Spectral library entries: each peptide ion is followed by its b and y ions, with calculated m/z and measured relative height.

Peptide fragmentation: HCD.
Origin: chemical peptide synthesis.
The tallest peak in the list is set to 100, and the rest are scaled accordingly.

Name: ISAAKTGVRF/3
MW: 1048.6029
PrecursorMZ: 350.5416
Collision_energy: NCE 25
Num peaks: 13
166.086 1 y1
201.123 3 b2
290.166 1 y5^2
322.187 1 y2
354.214 9 y6^2
389.732 12 y7^2
421.256 1 y3
425.251 19 y8^2
468.767 100 y9^2
478.277 13 y4
579.325 33 y5
707.420 9 y6
778.457 7 y7

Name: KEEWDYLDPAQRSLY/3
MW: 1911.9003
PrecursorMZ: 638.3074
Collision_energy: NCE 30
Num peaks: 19
182.081 100 y1
295.165 8 y2
382.197 2 y3
387.187 3 b3
417.727 73 y7^2
426.182 3 b6^2
475.241 7 y8^2
538.298 7 y4
573.267 5 b4
666.357 21 y5
688.294 25 b5
737.394 18 y6
809.878 7 b13^2
834.447 65 y7
851.357 45 b6
866.420 12 b14^2
949.474 21 y8
964.441 10 b7
1079.468 27 b8

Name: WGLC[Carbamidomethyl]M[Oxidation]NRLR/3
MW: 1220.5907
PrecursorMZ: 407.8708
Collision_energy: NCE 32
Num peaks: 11
175.119 50 y1
244.108 5 b2
279.677 8 y4^2
288.203 13 y2
353.195 5 y5^2
357.192 2 b3
433.210 14 y6^2
444.304 3 y3
489.752 19 y7^2
518.263 100 y8^2
558.347 3 y4

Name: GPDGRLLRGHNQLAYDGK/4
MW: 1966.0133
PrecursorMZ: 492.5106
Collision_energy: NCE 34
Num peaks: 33
147.113 25 y1
155.081 7 b2
204.134 100 y2
241.616 2 y4^2
242.119 1 b5^2
270.108 5 b3
277.134 2 y5^2
319.161 49 y3
333.676 2 y6^2
353.865 4 b10^3
391.879 49 b11^3
433.254 3 b8^2
434.566 77 b12^3
461.764 5 b9^2
472.260 11 b13^3
482.225 44 y4
483.231 10 b5
495.939 4 b14^3
530.294 77 b10^2
553.262 88 y5
566.645 3 y15^3
587.315 91 b11^2
588.636 3 b16^3
604.987 12 y16^3
637.338 38 y17^3
651.345 82 b12^2
666.346 28 y6
707.887 13 b13^2
742.902 2 y13^2
743.405 23 b14^2
794.404 2 y7
824.937 2 b15^2
922.522 2 b9

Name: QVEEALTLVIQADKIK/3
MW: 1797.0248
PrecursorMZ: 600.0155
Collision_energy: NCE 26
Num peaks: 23
147.113 10 y1
228.134 13 b2
260.197 2 y2
351.711 2 y6^2
388.292 5 y3
408.253 10 y7^2
457.787 10 y8^2
503.319 5 y4
514.329 13 y9^2
564.853 41 y10^2
574.356 18 y5
621.395 48 y11^2
656.914 76 y12^2
702.414 31 y6
721.435 61 y13^2
771.388 3 b7
785.956 100 y14^2
815.499 39 y7
835.490 9 y15^2
884.472 3 b8
914.567 21 y8
1027.651 8 y9
1128.699 9 y10